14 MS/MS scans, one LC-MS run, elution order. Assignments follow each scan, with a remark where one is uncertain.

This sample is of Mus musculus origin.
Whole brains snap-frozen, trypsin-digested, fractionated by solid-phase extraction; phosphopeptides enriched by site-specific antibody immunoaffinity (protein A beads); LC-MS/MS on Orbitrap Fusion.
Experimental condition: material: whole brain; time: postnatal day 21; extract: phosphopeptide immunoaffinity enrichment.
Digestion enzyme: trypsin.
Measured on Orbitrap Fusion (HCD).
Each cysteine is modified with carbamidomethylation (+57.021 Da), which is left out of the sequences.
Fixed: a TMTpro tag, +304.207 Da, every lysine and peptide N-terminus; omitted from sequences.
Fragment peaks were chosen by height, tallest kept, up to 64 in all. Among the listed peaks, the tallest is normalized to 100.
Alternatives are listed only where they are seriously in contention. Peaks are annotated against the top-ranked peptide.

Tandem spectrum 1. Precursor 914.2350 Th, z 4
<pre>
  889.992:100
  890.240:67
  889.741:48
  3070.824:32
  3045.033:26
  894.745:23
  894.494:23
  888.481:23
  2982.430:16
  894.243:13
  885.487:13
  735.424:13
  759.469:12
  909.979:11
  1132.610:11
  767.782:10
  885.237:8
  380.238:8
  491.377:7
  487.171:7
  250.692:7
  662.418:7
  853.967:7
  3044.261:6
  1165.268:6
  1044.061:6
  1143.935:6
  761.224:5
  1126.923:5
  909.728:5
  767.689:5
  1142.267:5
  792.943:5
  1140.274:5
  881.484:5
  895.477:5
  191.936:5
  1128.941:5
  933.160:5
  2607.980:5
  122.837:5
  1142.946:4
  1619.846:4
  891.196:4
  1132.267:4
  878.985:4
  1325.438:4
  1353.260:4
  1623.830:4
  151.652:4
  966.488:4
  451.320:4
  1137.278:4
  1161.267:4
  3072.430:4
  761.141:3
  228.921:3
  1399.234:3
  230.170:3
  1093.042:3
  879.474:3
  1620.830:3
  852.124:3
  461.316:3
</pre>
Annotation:
y_4^2+: 380.238
y_1: 451.320
b_1: 461.316
y_3: 662.418
y_10^2+: 735.424
y_4: 759.469
y_11^2+: 792.943
b_9^2+: 853.967
b_10-H3PO4^2+: 888.481
parent-H3PO4^4+: 889.741
parent-H3PO4^4+ 13C: 889.992
parent-H3PO4^4+ 13C2: 890.240
parent-H2O^4+: 909.728
parent-NH3^4+: 909.979
b_13-H3PO4^2+: 1044.061
b_13^2+: 1093.042
b_19-H3PO4^2+: 1399.234
Possible sequences:
  RPNKQEESES[Phospho]PVDRPLTENPPNK, probability 0.90
Error: +2.1 ppm; Neutral mass: 3652.911 Da; Order not shown by the fragments: P2-E9, S10-V12, R14-N19, P21-N22

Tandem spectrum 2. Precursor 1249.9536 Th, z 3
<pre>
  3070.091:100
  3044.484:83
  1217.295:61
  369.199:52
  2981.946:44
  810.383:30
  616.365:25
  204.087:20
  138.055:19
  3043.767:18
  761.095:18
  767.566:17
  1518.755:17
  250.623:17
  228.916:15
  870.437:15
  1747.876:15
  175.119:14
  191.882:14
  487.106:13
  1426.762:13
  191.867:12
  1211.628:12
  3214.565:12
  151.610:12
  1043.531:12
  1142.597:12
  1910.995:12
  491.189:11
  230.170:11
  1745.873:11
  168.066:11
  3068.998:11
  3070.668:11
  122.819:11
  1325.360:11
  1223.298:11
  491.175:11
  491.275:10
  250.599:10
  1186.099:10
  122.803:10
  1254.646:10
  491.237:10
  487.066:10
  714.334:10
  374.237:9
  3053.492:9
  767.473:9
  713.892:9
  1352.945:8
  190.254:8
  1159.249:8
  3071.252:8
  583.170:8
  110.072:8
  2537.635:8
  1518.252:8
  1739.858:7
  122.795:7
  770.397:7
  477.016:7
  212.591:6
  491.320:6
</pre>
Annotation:
Imm-H: 110.072
y_1: 175.119
y_3: 369.199
b_3-H3PO4: 616.365
y_11^2+: 713.892
b_3: 714.334
y_8: 810.383
b_15-H3PO4^2+: 870.437
b_7-H3PO4: 1043.531
b_8-H3PO4: 1142.597
y_22^2+: 1186.099
parent-H3PO4^3+: 1217.295
y_23^2+: 1254.646
y_11: 1426.762
b_24^2+: 1518.252
b_24^2+ 13C: 1518.755
b_15-H3PO4: 1739.858
y_16: 1910.995
Possible sequences:
  S[Phospho]LEPSENVHGAGGAFPASQTPSKPASADGHR, probability 0.90
Error: +2.4 ppm; Neutral mass: 3746.839 Da; Order not shown by the fragments: S1-E3, P4-V8, G10-F15, P16-T20, P21-K23, A25-D28, G29-H30

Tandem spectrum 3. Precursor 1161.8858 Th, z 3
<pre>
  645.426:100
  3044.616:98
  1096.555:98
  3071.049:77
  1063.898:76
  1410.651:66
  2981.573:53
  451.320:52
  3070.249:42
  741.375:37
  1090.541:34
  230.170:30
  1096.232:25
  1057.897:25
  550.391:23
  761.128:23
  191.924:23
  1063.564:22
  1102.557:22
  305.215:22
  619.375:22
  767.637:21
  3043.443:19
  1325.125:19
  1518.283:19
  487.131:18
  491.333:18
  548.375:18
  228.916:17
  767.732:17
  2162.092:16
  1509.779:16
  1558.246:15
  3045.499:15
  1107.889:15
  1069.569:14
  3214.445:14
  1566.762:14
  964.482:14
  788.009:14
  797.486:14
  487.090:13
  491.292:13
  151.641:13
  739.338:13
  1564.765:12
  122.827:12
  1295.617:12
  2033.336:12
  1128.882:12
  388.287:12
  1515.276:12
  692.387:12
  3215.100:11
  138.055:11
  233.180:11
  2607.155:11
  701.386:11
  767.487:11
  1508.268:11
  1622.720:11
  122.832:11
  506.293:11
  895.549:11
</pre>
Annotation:
tag ion: 305.215
y_1: 451.320
b_3: 506.293
y_2: 548.375
b_4: 619.375
y_3: 645.426
b_7: 964.482
b_10: 1295.617
b_11: 1410.651
b_13: 1622.720
Possible sequences:
  GGSLGCQTETDPDTQSPPYM[Oxidation]GATS[Phospho]PPK, probability 0.70
  GGSLGCQTETDPDTQSPPY[Phospho]M[Oxidation]GATSPPK, probability 0.10
  GGSLGCQTETDPDTQSPPYM[Oxidation]GAT[Phospho]SPPK, probability 0.05
  GGSLGCQTETDPDTQS[Phospho]PPYM[Oxidation]GATSPPK, probability 0.05
Same sequence; the site is what is uncertain.
Neutral mass: 3482.636 Da

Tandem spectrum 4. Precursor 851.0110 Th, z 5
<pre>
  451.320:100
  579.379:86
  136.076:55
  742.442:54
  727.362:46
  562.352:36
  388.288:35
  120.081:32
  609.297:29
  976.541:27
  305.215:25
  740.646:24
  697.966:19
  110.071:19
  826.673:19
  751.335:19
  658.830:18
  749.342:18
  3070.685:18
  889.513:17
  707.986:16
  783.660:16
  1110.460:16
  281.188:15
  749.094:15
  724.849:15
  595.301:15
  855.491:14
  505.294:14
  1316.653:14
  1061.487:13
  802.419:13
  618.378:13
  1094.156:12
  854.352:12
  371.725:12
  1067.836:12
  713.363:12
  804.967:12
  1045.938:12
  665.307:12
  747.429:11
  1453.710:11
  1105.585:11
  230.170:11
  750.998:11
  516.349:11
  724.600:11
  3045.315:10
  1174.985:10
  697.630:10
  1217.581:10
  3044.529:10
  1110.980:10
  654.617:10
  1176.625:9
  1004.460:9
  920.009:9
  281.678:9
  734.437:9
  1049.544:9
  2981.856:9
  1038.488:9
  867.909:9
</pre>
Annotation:
Imm-H: 110.071
Imm-F: 120.081
Imm-Y: 136.076
y_2-NH3^2+: 281.678
tag ion: 305.215
y_3^2+: 371.725
y_1: 451.320
b_2: 505.294
y_2-NH3: 562.352
y_2: 579.379
b_3: 618.378
ETKA internal: 734.437
y_3: 742.442
b_4: 747.429
y_8^2+: 804.967
y_9^2+: 855.491
y_4: 889.513
y_10^2+: 920.009
y_5: 976.541
y_6: 1105.585
y_7: 1176.625
b_8-CH4SO: 1217.581
b_9-CH4SO: 1316.653
b_10-CH4SO: 1453.710
Possible sequences:
  AELEEM[Oxidation]EEVHPS[Phospho]DEEEEETKAESFYQK, probability 0.90
Error: +13.9 ppm; Neutral mass: 4250.019 Da; Order not shown by the fragments: A1-E2, E5-E17

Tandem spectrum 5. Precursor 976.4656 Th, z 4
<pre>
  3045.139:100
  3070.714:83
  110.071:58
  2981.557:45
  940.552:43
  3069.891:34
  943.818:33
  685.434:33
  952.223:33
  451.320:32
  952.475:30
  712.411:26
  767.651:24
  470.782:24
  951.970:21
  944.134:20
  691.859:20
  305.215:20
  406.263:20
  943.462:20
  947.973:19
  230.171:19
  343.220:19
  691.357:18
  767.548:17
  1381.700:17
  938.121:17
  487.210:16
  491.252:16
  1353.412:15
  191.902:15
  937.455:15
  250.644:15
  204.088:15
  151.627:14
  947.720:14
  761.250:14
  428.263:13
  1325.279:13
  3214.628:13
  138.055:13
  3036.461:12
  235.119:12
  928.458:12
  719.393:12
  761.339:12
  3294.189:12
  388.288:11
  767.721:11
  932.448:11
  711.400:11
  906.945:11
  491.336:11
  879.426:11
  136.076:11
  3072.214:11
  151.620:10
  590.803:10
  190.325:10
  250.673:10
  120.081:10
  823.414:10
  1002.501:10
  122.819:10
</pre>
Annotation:
Imm-H: 110.071
Imm-F: 120.081
tag ion: 305.215
y_3^2+: 343.220
b_1: 406.263
y_1: 451.320
y_6^2+: 470.782
b_8-H3PO4^2+: 590.803
y_3: 685.434
y_10^2+: 691.357
y_10^2+ 13C: 691.859
b_10-H2O^2+: 761.339
y_6: 940.552
parent-H3PO4^4+: 951.970
parent-H3PO4^4+ 13C: 952.223
parent-H3PO4^4+ 13C2: 952.475
y_10: 1381.700
Possible sequences:
  TPS[Phospho]ELHNDNFSLSTIAEGSHPNDDPSAPHK, probability 0.30
  TPSELHNDNFS[Phospho]LSTIAEGSHPNDDPSAPHK, probability 0.10
  TPSELHNDNFSLS[Phospho]TIAEGSHPNDDPSAPHK, probability 0.10
  TPSELHNDNFSLSTIAEGS[Phospho]HPNDDPSAPHK, probability 0.05
Same sequence; the site is what is uncertain.
Neutral mass: 3901.833 Da

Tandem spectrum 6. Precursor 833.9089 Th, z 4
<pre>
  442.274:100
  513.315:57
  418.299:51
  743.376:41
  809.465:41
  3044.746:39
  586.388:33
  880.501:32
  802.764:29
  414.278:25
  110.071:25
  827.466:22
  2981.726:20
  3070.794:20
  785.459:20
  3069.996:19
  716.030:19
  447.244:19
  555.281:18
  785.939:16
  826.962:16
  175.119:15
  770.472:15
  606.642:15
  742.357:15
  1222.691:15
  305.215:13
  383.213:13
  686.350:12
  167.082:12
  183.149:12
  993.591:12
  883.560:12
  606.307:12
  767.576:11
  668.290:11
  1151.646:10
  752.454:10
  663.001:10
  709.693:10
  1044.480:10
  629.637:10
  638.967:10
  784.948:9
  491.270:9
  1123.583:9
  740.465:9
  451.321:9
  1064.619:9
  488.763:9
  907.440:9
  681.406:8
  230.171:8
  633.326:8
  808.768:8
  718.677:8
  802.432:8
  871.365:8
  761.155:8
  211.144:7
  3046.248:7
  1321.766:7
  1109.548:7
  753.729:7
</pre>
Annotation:
Imm-H: 110.071
y_1: 175.119
tag ion: 305.215
b_4^2+: 383.213
a_1: 414.278
b_1: 442.274
b_5^2+: 447.244
b_6-H2O^2+: 488.763
y_5: 513.315
y_7-H3PO4: 681.406
y_22^3+: 742.357
y_9-H3PO4: 809.465
y_18-H3PO4^2+: 826.962
y_18-H3PO4^2+ 13C: 827.466
y_10-H3PO4: 880.501
y_9: 907.440
y_11-H3PO4: 993.591
y_12-H3PO4: 1064.619
y_13-H3PO4: 1151.646
y_14-H3PO4: 1222.691
y_15-H3PO4: 1321.766
Possible sequences:
  HPPEQTNGVHT[Phospho]PPHVASALAGAVS[Phospho]PGALR, probability 0.55
  HPPEQT[Phospho]NGVHTPPHVASALAGAVS[Phospho]PGALR, probability 0.45
Same sequence; the site is what is uncertain.
Neutral mass: 3331.606 Da

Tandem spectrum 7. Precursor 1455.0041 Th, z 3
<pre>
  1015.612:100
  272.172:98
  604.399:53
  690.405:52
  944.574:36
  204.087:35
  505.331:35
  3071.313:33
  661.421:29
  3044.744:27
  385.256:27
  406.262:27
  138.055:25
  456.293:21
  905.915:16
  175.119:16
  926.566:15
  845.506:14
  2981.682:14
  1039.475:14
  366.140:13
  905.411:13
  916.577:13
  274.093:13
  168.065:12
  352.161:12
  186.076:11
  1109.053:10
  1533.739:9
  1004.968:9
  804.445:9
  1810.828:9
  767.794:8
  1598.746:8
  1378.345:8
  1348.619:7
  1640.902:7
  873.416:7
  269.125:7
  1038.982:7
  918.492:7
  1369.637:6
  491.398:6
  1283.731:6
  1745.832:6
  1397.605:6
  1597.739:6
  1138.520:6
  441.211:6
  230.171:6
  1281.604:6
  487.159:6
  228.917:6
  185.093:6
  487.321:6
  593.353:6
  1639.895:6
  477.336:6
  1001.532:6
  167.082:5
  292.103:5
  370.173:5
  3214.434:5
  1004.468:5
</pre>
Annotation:
PS-H2O internal: 167.082
y_1: 175.119
PS internal: 185.093
PGN internal: 269.125
y_2: 272.172
PGNT internal: 370.173
y_3: 385.256
b_1: 406.262
PGNTA internal: 441.211
y_4: 456.293
a_2: 477.336
b_2-H2O: 487.321
b_2: 505.331
y_5: 593.353
b_3: 604.399
b_4: 661.421
y_6: 690.405
y_7: 804.445
b_6: 845.506
y_17-CH4SO^2+: 873.416
y_17^2+: 905.411
y_17^2+ 13C: 905.915
a_7: 916.577
y_8: 918.492
b_7-H2O: 926.566
b_7: 944.574
y_9-CH4SO: 1001.532
y_19^2+: 1004.468
y_19^2+ 13C: 1004.968
b_8: 1015.612
y_20-H3PO4^2+: 1038.982
y_20-H3PO4^2+ 13C: 1039.475
y_11: 1281.604
b_11: 1283.731
y_15-CH4SO: 1533.739
y_15: 1597.739
y_15 13C: 1598.746
b_15: 1639.895
b_15 13C: 1640.902
y_17-CH4SO: 1745.832
Possible sequences:
  TVVGPSVAPGNTAPSPSS[Phospho]PTS[Phospho]PTPDGTASSEM[Oxidation]NNPHAIPR, probability 0.45
  TVVGPSVAPGNTAPSPS[Phospho]SPTS[Phospho]PTPDGTASSEM[Oxidation]NNPHAIPR, probability 0.15
  TVVGPSVAPGNTAPSPSSPT[Phospho]S[Phospho]PTPDGTASSEM[Oxidation]NNPHAIPR, probability 0.10
  TVVGPSVAPGNTAPS[Phospho]PSSPTS[Phospho]PTPDGTASSEM[Oxidation]NNPHAIPR, probability 0.05
Same sequence; the site is what is uncertain.
Neutral mass: 4361.990 Da

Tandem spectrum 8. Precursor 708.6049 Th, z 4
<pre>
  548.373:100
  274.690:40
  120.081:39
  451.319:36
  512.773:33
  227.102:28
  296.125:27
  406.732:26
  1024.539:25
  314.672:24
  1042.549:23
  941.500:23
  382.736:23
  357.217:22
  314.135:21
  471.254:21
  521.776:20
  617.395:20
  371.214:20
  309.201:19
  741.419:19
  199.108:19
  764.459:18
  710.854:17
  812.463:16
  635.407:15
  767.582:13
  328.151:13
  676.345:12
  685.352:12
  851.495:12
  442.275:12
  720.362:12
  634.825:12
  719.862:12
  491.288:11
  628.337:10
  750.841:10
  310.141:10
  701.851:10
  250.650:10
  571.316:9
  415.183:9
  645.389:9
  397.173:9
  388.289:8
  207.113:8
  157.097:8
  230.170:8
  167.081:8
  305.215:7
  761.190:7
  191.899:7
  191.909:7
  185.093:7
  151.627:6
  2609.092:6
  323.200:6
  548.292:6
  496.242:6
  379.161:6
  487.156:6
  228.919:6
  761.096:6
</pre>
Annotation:
Imm-F: 120.081
SP-CO internal: 157.097
SP-H2O internal: 167.081
SP internal: 185.093
TP internal: 199.108
PE internal: 227.102
y_2^2+: 274.690
SPE-H2O internal: 296.125
tag ion: 305.215
y_3-H3PO4^2+: 309.201
ETP-H2O internal: 310.141
SPE internal: 314.135
b_3^2+: 314.672
ETP internal: 328.151
b_4^2+: 371.214
y_4-H3PO4^2+: 382.736
b_5^2+: 406.732
PETS internal: 415.183
b_1: 442.275
y_1: 451.319
b_6^2+: 471.254
b_7-H2O^2+: 512.773
b_7^2+: 521.776
y_2: 548.373
b_2: 571.316
y_3-H3PO4: 617.395
b_3: 628.337
b_9^2+: 634.825
b_10-H2O^2+: 676.345
b_10^2+: 685.352
b_11-H2O^2+: 719.862
b_11-H2O^2+ 13C: 720.362
b_4: 741.419
y_4-H3PO4: 764.459
b_5: 812.463
y_5-H3PO4: 851.495
b_6: 941.500
b_7-H2O: 1024.539
b_7: 1042.549
Possible sequences:
  HEGLAETPETSPESLSFS[Phospho]PK, probability 0.99
Error: -0.6 ppm; Neutral mass: 2830.390 Da; Order not shown by the fragments: P8-E9, S11-S18

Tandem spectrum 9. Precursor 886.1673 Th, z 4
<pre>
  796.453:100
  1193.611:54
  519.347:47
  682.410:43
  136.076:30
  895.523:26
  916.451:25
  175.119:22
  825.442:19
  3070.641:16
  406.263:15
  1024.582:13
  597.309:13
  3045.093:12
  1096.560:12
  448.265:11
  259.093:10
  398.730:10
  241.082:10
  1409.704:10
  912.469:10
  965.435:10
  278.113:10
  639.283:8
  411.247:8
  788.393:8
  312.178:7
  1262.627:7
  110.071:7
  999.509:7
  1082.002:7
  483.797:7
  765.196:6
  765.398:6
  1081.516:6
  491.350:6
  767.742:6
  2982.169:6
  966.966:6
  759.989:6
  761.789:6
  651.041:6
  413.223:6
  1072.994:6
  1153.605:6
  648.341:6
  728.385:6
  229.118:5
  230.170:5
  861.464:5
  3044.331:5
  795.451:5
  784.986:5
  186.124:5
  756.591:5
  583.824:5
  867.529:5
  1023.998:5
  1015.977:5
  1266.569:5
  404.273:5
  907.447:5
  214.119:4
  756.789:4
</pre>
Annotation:
Imm-H: 110.071
Imm-Y: 136.076
y_1: 175.119
NV-CO internal: 186.124
NV internal: 214.119
VE internal: 229.118
EE-H2O internal: 241.082
EE internal: 259.093
YN internal: 278.113
y_2: 312.178
b_1: 406.263
y_3: 411.247
y_7^2+: 413.223
a_2: 491.350
b_2: 519.347
y_11^2+: 597.309
b_3: 682.410
y_6: 728.385
b_4: 796.453
y_7: 825.442
a_5: 867.529
b_5: 895.523
y_8: 912.469
y_17-H3PO4^2+: 916.451
y_17^2+: 965.435
y_18-H3PO4^2+: 966.966
y_9: 999.509
y_19-H3PO4^2+: 1023.998
y_19^2+: 1072.994
y_20-H3PO4^2+: 1081.516
y_10: 1096.560
b_7: 1153.605
y_11: 1193.611
y_12-H3PO4: 1262.627
y_13-H3PO4: 1409.704
Possible sequences:
  TLYNVEEEDNTPSTHFS[Phospho]PPSSPSMVVHR, probability 0.98
Error: +5.9 ppm; Neutral mass: 3540.640 Da; Order not shown by the fragments: E8-D9, N10-T11, P12-S17, S23-V25

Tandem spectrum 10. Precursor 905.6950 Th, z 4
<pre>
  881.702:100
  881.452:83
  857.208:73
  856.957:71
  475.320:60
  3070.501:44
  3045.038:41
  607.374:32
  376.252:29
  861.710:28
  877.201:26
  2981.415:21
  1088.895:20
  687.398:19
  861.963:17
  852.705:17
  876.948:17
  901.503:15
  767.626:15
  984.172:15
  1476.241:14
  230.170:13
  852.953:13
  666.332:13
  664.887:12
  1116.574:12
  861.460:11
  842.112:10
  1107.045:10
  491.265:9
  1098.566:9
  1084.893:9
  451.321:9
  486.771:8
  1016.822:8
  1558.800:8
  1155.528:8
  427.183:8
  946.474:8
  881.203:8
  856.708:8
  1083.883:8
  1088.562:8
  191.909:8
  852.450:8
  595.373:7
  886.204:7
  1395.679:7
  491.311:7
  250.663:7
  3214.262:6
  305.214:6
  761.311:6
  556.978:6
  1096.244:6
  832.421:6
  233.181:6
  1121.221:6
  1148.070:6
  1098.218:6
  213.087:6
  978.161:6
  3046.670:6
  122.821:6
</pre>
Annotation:
tag ion: 305.214
b_1: 376.252
y_1: 451.321
b_2: 475.320
y_2-NH3: 491.311
y_3: 595.373
y_6^2+: 607.374
y_7^2+: 664.887
parent-H3PO4^4+: 881.203
Possible sequences:
  AVPNVDAGS[Phospho]IIS[Phospho]DTERSDDGKESGK, probability 0.25
  AVPNVDAGSIIS[Phospho]DTERS[Phospho]DDGKESGK, probability 0.15
  AVPNVDAGS[Phospho]IISDTERS[Phospho]DDGKESGK, probability 0.15
  AVPNVDAGSIISDT[Phospho]ERS[Phospho]DDGKESGK, probability 0.10
Same sequence; the site is what is uncertain.
Neutral mass: 3618.751 Da

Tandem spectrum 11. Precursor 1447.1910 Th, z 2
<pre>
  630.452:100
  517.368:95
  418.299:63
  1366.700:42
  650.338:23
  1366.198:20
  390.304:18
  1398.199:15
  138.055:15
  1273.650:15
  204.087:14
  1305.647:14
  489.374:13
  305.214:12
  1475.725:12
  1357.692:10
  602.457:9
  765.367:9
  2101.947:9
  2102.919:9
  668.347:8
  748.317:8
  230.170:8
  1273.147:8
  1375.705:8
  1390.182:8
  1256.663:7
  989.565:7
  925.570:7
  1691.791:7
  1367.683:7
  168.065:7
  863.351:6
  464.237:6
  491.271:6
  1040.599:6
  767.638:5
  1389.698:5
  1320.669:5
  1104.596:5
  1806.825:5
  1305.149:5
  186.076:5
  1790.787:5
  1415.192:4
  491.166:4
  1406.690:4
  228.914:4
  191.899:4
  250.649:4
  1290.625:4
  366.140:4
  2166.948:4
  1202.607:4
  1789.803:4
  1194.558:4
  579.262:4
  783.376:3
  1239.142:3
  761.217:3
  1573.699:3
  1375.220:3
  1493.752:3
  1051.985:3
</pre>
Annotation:
tag ion: 305.214
a_1: 390.304
b_1: 418.299
a_2: 489.374
y_4: 491.166
b_2: 517.368
a_3: 602.457
b_3: 630.452
y_6-H3PO4: 650.338
y_6: 748.317
y_7-H3PO4: 765.367
b_6-CH4SO: 925.570
b_6: 989.565
b_7-CH4SO: 1040.599
b_7: 1104.596
y_11-H3PO4: 1194.558
b_9-CH4SO: 1256.663
b_21-H3PO4^2+: 1305.149
b_21-H3PO4^2+ 13C: 1305.647
b_9: 1320.669
parent-H3PO4^2+: 1398.199
parent-CH4SO^2+: 1415.192
y_14-H3PO4: 1475.725
y_14: 1573.699
y_16-H3PO4: 1691.791
y_17-H3PO4: 1806.825
Possible sequences:
  LVLPM[Oxidation]DDSEPALNSLDDTRHS[Phospho]PA, probability 0.95
Error: +4.7 ppm; Neutral mass: 2892.367 Da; Order not shown by the fragments: P4-D6, S8-E9, P10-D17, T18-R19, H20-A23

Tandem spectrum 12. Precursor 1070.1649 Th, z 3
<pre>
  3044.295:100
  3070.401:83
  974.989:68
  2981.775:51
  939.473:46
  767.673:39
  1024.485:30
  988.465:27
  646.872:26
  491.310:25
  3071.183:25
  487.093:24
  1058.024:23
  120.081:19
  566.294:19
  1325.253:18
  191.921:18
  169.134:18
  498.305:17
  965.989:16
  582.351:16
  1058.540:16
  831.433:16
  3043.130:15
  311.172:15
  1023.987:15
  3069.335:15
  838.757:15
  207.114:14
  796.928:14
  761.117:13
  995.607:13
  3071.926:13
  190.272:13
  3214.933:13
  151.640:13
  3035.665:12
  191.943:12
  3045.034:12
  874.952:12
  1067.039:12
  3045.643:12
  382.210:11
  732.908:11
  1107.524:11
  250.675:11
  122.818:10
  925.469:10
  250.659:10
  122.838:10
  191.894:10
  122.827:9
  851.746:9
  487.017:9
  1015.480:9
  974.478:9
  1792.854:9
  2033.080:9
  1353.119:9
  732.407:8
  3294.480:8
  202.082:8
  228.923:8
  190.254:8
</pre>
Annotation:
Imm-F: 120.081
PVN internal: 311.172
PVNA internal: 382.210
b_3^2+: 498.305
PSPVNA internal: 566.294
b_5^2+: 582.351
b_6^2+: 646.872
b_8^2+: 732.407
b_8^2+ 13C: 732.908
b_9^2+: 796.928
b_10-H3PO4^2+: 831.433
b_11-H3PO4^2+: 874.952
b_12-H3PO4^2+: 939.473
b_13-H3PO4^2+: 974.989
b_12^2+: 988.465
b_3: 995.607
b_13-NH3^2+: 1015.480
b_13^2+: 1023.987
b_13^2+ 13C: 1024.485
b_15-H3PO4^2+: 1067.039
b_15-NH3^2+: 1107.524
Possible sequences:
  EKEPAEGNES[Phospho]SEAPSPVNAMNSFV, probability 0.75
  EKEPAEGNESS[Phospho]EAPSPVNAMNSFV, probability 0.10
Same sequence; the site is what is uncertain.
Neutral mass: 3207.473 Da

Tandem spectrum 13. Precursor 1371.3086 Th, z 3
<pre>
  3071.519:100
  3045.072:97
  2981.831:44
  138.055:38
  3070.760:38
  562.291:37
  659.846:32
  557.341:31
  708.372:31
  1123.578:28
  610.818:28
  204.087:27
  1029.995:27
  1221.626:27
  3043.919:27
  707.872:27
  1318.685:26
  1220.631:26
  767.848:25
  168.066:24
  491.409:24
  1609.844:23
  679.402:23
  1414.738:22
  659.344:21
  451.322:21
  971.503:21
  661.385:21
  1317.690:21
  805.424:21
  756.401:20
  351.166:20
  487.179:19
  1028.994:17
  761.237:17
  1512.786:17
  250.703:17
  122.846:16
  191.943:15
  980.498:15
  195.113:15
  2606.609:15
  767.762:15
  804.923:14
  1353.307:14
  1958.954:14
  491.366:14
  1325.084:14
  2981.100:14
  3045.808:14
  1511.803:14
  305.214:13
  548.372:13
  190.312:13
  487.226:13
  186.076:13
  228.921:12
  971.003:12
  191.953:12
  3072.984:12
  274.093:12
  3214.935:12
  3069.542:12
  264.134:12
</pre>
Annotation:
tag ion: 305.214
a_3: 548.372
y_5: 557.341
y_10^2+: 562.291
y_11^2+: 610.818
y_12^2+: 659.344
y_12^2+ 13C: 659.846
y_13^2+: 707.872
y_13^2+ 13C: 708.372
y_14^2+: 756.401
y_15^2+: 804.923
y_15^2+ 13C: 805.424
y_19^2+: 1028.994
y_10: 1123.578
y_11: 1220.631
y_11 13C: 1221.626
y_12: 1317.690
y_12 13C: 1318.685
y_13: 1414.738
y_14: 1511.803
Possible sequences:
  TLGSQS[Phospho]FNTSDSTMLTPPSS[Phospho]PPPPPPPNEEPATLR, probability 0.15
  T[Phospho]LGSQSFNTSDSTMLTPPSS[Phospho]PPPPPPPNEEPATLR, probability 0.10
  TLGS[Phospho]QSFNTSDSTMLTPPSS[Phospho]PPPPPPPNEEPATLR, probability 0.05
Same sequence; the site is what is uncertain.
Neutral mass: 4110.904 Da

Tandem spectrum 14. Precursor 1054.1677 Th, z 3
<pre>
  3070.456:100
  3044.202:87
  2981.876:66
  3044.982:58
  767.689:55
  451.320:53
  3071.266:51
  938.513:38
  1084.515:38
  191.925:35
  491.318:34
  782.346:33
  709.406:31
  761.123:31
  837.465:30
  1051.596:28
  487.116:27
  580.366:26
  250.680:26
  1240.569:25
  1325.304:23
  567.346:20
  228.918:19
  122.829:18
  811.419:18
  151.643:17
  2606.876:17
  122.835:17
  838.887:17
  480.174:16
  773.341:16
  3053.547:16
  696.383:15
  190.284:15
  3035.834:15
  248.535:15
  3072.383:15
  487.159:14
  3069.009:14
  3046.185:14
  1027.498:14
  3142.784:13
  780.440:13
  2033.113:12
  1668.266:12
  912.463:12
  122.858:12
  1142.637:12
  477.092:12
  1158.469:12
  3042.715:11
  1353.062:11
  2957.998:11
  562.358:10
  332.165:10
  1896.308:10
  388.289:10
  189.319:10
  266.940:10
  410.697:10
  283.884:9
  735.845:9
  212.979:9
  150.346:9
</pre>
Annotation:
LM[Oxidation]A internal: 332.165
y_1: 451.320
y_2-H2O: 562.358
b_2: 567.346
y_2: 580.366
b_3: 696.383
y_3: 709.406
y_4: 780.440
b_4: 811.419
y_5: 837.465
b_5: 912.463
y_6: 938.513
b_6: 1027.498
y_7: 1051.596
b_7: 1084.515
b_9-H3PO4: 1240.569
Possible sequences:
  YVEDTDGSS[Phospho]PEDLM[Oxidation]AVLTGAEEK, probability 0.85
  YVEDTDGS[Phospho]SPEDLM[Oxidation]AVLTGAEEK, probability 0.10
Same sequence; the site is what is uncertain.
Error: +3.4 ppm; Neutral mass: 3159.481 Da; Order not shown by the fragments: Y1-V2, S8-V16